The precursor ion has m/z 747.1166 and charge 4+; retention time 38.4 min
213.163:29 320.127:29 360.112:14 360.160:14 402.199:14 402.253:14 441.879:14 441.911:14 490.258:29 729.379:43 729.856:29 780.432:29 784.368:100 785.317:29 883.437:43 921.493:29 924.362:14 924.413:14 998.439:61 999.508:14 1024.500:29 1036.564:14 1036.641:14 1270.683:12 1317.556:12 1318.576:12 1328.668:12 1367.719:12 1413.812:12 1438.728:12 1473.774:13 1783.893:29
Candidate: TSWLDGKHVVFGEVLDGFDVVDYMEK [0.60]
Identified fragments: 320.13 -> int. DGF, 784.37 -> y6, 883.44 -> y7, 998.44 -> y8, 1270.68 -> b11, 1317.56 -> y11, 1438.73 -> b13-H2O, 1783.89 -> b16

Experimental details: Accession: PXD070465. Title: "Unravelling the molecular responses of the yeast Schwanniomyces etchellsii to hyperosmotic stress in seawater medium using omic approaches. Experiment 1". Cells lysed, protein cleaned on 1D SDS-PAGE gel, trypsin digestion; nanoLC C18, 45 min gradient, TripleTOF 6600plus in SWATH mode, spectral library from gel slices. Peptides were produced with trypsin as the protease. Recorded on TripleTOF 6600+.